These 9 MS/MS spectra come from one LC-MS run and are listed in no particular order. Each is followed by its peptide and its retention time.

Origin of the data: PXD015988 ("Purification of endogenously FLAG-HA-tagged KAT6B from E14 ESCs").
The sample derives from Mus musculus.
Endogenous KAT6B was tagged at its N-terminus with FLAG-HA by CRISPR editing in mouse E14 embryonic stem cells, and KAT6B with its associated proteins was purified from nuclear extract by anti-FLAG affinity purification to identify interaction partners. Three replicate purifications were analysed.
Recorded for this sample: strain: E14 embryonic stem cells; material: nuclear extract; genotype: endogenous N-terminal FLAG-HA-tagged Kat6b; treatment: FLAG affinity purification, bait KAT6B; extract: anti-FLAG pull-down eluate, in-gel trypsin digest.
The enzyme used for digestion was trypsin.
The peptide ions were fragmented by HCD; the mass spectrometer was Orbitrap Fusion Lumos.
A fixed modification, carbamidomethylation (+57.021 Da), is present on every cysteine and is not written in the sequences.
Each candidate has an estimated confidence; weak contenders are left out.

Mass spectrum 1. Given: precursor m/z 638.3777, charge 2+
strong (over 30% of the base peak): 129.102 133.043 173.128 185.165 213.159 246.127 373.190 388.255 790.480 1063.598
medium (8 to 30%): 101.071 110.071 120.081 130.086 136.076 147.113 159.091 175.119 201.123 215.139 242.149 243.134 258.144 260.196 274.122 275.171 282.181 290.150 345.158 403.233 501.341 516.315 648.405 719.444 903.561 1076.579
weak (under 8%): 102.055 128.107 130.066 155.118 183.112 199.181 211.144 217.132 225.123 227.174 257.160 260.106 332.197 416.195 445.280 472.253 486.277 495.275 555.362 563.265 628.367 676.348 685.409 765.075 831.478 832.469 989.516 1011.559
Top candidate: LVCLAAFILQK (almost certain)
Annotated peaks: 101.071 immonium Q; 120.081 immonium F; 129.102 y1-H2O; 130.086 y1-NH3; 133.043 immonium C(cam); 147.113 y1; 185.165 a2; 199.181 internal IL-CO; 213.159 b2; 227.174 internal IL; 242.149 internal LQ; 246.127 internal CL-CO; 257.160 y2-H2O; 258.144 y2-NH3; 260.106 internal VC; 274.122 internal CL; 275.171 y2; 290.150 internal AAF; 332.197 internal AFI; 345.158 internal CLA; 373.190 b3; 388.255 y3; 403.233 internal LAAF; 416.195 internal CLAA; 445.280 internal AFIL; 486.277 b4; 501.341 y4; 648.405 y5; 719.444 y6; 790.480 y7; 903.561 y8; 1063.598 y9
Recorded at 116.2 min

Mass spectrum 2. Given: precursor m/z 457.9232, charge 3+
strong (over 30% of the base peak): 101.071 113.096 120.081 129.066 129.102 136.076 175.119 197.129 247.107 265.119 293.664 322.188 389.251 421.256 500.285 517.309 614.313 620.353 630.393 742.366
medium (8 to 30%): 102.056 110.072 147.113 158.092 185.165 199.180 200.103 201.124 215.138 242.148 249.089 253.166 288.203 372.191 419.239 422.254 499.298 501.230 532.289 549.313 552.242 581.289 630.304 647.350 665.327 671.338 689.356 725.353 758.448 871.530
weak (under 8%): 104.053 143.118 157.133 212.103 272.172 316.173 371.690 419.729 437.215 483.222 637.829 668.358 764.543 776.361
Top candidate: AGDKELQLQTLR (almost certain)
Annotated peaks: 101.071 a2; 102.056 immonium E; 129.066 b2; 158.092 y1-NH3; 175.119 y1; 197.129 internal TL-H2O; 215.138 internal TL; 242.148 internal LQ; 288.203 y2; 371.690 b7²⁺; 372.191 b4; 389.251 y3; 483.222 b5-H2O; 499.298 y4-H2O; 500.285 y4-NH3; 501.230 b5; 517.309 y4; 614.313 b6; 630.393 y5; 725.353 b7-NH3; 742.366 b7; 758.448 y6; 871.530 y7
Recorded at 57.9 min

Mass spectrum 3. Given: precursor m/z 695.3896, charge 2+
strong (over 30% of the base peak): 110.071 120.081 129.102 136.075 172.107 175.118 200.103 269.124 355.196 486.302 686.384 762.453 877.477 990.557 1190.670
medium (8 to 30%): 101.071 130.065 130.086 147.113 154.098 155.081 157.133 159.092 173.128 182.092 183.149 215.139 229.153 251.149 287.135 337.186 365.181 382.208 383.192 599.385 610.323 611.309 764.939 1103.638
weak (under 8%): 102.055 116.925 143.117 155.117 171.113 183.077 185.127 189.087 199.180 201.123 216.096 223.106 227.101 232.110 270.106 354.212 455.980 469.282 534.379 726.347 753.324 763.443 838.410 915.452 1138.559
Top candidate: QASIIDYLPTLR (almost certain)
Annotated peaks: 101.071 a1; 136.075 immonium Y; 172.107 a2; 173.128 internal SI-CO; 175.118 y1; 182.092 b2-H2O; 183.077 b2-NH3; 200.103 b2; 201.123 internal SI; 215.139 internal TL; 269.124 b3-H2O; 270.106 b3-NH3; 287.135 b3; 382.208 b4-H2O; 383.192 b4-NH3; 469.282 y4-NH3; 486.302 y4; 599.385 y5; 610.323 b6-H2O; 611.309 b6-NH3; 686.384 prec-H2O²⁺; 762.453 y6; 877.477 y7; 990.557 y8; 1103.638 y9; 1190.670 y10
Recorded at 114.7 min

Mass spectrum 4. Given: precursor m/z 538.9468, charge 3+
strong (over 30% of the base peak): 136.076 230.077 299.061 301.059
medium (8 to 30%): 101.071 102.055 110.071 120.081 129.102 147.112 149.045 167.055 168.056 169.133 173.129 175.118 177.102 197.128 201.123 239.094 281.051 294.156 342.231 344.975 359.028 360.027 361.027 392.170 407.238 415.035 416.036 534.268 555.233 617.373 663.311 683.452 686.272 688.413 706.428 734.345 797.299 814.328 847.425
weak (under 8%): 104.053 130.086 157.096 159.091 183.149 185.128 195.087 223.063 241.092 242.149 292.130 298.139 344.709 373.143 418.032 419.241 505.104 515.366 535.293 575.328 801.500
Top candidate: GHVLPLALQMYGCR (almost certain)
Annotated peaks: 101.071 immonium Q; 104.053 immonium M; 110.071 immonium H; 136.076 immonium Y; 175.118 y1; 195.087 b2; 294.156 b3; 344.709 b7²⁺; 392.170 y3; 407.238 b4; 555.233 y4; 617.373 b6; 686.272 y5; 688.413 b7; 797.299 y6-NH3; 801.500 b8; 814.328 y6
Recorded at 87.3 min

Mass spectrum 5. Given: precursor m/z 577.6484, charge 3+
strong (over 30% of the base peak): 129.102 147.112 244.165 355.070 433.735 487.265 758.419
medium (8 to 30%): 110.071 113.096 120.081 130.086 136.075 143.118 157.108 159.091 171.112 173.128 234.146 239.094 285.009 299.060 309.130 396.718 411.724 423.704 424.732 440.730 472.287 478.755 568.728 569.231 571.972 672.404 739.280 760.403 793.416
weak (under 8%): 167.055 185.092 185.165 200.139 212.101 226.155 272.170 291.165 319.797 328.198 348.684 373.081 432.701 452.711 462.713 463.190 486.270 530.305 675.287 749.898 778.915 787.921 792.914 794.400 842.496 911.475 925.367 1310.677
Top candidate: RPIYIDGRPVLCGSK (almost certain)
Annotated peaks: 129.102 y1-H2O; 130.086 y1-NH3; 136.075 immonium Y; 147.112 y1; 234.146 y2; 291.165 y3; 478.755 y9-NH3²⁺; 486.270 b8²⁺; 487.265 y9²⁺; 530.305 b4; 571.972 prec-NH3³⁺; 758.419 b6; 760.403 y7; 778.915 y14-H2O²⁺; 787.921 y14²⁺; 792.914 b14²⁺; 793.416 b14²⁺ iso1
Recorded at 57.3 min

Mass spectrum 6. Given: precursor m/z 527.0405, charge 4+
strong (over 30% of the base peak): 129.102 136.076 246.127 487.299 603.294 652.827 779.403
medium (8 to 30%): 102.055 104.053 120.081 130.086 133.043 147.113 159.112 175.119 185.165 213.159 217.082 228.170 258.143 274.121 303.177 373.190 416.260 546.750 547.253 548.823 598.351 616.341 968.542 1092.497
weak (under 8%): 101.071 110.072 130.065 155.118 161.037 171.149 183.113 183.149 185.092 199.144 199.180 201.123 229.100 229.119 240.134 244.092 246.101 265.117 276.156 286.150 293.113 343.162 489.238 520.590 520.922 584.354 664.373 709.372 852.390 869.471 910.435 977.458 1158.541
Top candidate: VKPSISIKDQVMYEALQR (almost certain)
Annotated peaks: 101.071 immonium Q; 102.055 immonium E; 104.053 immonium M; 136.076 immonium Y; 175.119 y1; 228.170 b2; 286.150 y2-NH3; 303.177 y2; 343.162 internal DQV; 416.260 y3; 487.299 y4; 548.823 b10²⁺; 598.351 b11²⁺; 616.341 y5; 779.403 y6; 910.435 y7
Recorded at 78.8 min

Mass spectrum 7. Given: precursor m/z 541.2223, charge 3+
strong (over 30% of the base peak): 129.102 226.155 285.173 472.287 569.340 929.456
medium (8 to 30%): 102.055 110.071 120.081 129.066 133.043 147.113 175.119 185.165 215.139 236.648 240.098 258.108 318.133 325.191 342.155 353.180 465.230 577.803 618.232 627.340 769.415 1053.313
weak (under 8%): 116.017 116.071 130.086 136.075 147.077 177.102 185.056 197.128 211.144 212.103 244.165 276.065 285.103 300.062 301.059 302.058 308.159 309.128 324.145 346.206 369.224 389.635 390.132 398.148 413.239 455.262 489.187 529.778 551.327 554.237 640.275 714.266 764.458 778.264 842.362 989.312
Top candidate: GFHM[Oxidation]ECCDPPLSR (almost certain)
Annotated peaks: 102.055 immonium E; 110.071 immonium H; 120.081 immonium F; 133.043 immonium C(cam); 175.119 y1; 177.102 a2; 236.648 y4²⁺; 285.173 y5²⁺; 324.145 b3-H2O; 342.155 b3; 389.635 b6²⁺; 455.262 y4-NH3; 472.287 y4; 489.187 b4; 551.327 y5-H2O; 554.237 b5-CH4SO; 569.340 y5; 618.232 b5; 714.266 b6-CH4SO; 778.264 b6; 1053.313 b8
Recorded at 53.6 min

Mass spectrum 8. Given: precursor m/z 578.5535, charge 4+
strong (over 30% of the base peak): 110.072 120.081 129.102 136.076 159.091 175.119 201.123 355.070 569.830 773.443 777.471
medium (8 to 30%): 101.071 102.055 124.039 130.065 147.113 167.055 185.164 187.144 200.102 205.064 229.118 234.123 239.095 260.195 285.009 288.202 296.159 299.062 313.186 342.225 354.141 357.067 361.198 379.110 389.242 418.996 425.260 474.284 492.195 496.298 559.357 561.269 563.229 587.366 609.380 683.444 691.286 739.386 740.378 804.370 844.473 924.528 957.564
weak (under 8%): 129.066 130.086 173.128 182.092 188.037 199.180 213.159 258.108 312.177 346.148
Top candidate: CM[Oxidation]ALAQLLVEQNFPAIAIHR (almost certain)
Annotated peaks: 101.071 immonium Q; 102.055 immonium E; 110.072 immonium H; 120.081 immonium F; 175.119 y1; 312.177 y2; 379.110 b3; 389.242 y7²⁺; 425.260 y3; 492.195 b4; 496.298 y4; 563.229 b5; 609.380 y5; 691.286 b6; 740.378 b7-CH4SO; 777.471 y7; 804.370 b7
Looks chimeric with: QALAWLLWR, charge 2, m/z 578.83; its peaks: 200.102 b2; 313.186 b3; 361.198 y2; 474.284 y3; 587.366 y4; 773.443 y5; 957.564 y7
Recorded at 119.7 min

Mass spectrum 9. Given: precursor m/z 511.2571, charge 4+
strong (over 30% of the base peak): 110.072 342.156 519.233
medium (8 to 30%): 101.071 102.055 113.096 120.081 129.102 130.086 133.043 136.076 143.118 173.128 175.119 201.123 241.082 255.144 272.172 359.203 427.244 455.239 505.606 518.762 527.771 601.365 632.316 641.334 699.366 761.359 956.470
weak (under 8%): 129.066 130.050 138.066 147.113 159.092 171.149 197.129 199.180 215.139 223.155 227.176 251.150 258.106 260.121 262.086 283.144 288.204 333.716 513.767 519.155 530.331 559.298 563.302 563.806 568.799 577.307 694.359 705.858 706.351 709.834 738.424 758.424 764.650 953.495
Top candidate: FGHIPSKGETVQEICSPR (almost certain)
Annotated peaks: 101.071 immonium Q; 102.055 immonium E; 110.072 immonium H; 120.081 immonium F; 133.043 immonium C(cam); 173.128 internal TV-CO; 175.119 y1; 201.123 internal TV; 223.155 internal HI-CO; 251.150 internal HI; 255.144 y2-NH3; 258.106 internal QE; 260.121 y4²⁺; 272.172 y2; 342.156 b3; 359.203 y3; 427.244 a4; 455.239 b4; 518.762 b10-H2O²⁺; 519.233 y4; 527.771 b10²⁺; 568.799 b11-NH3²⁺; 577.307 b11²⁺; 632.316 y5; 641.334 b12²⁺; 705.858 b13²⁺; 761.359 y6; 953.495 b9
Recorded at 58.2 min